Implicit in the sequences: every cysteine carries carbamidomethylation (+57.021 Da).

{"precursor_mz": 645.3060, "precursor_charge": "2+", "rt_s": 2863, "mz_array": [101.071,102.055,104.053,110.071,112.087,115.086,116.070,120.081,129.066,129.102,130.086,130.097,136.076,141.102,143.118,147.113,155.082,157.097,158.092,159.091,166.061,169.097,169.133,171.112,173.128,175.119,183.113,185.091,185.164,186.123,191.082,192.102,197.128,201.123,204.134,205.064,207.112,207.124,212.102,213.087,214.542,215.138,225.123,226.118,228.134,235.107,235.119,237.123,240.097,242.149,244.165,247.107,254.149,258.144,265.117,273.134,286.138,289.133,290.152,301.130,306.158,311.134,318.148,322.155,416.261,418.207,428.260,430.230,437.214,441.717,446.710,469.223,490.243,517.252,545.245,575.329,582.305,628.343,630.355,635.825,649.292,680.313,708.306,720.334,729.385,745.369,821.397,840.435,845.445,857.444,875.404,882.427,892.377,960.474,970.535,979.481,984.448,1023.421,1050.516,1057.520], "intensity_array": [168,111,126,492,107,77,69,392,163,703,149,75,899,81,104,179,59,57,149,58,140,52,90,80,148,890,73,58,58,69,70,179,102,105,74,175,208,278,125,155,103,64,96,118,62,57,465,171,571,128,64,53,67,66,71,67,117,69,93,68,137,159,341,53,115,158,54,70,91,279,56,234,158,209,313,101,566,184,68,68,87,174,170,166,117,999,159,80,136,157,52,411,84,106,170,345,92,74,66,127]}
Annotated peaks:
m/z 175.12: y1 +R
m/z 306.16: y2 +M
m/z 469.22: y3 +Y
m/z 582.31: y4 +L
m/z 745.37: y5 +Y
m/z 882.43: y6 +H
m/z 441.72: y6^2
m/z 979.48: y7 +P
m/z 490.24: y7^2
m/z 1050.52: y8 +A
m/z 240.10: b2 +[Gln->pyro-Glu]-QQ
m/z 311.13: b3 +A
m/z 545.25: b5 +PH
m/z 708.31: b6 +Y
m/z 821.40: b7 +L
m/z 984.45: b8 +Y
m/z 158.09: y1-NH3
m/z 289.13: y2-NH3
m/z 517.25: y8-NH3^2
m/z 212.10: a2
m/z 680.31: a6
m/z 141.10: int(AP-CO)
m/z 169.10: int(AP)
m/z 207.12: int(PH-CO)
m/z 235.12: int(PH)
m/z 273.13: int(HY-CO)
m/z 301.13: int(HY)
m/z 101.07: imm(Q)
m/z 104.05: imm(M)
m/z 110.07: imm(H)
m/z 112.09: imm(R-NH3)
m/z 136.08: imm(Y)
Match: [Gln->pyro-Glu]-QQAPHYLYMR
Certainty: near certain
Explained intensity: 53% | Cleavages seen: 8 of 9 | Organism: Mus musculus

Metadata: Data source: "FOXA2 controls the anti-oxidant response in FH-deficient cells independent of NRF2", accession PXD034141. The biological source of the sample is Mus musculus. Sample conditions: strain: Fh1-/- clone 1 cell line; material: cells; genotype: Fh1 knockout; time: 48 hours culture; extract: RIME immunoprecipitation, on-bead tryptic digest. The sample was digested using trypsin. Spectra were acquired by HCD fragmentation; the instrument was Q Exactive HF.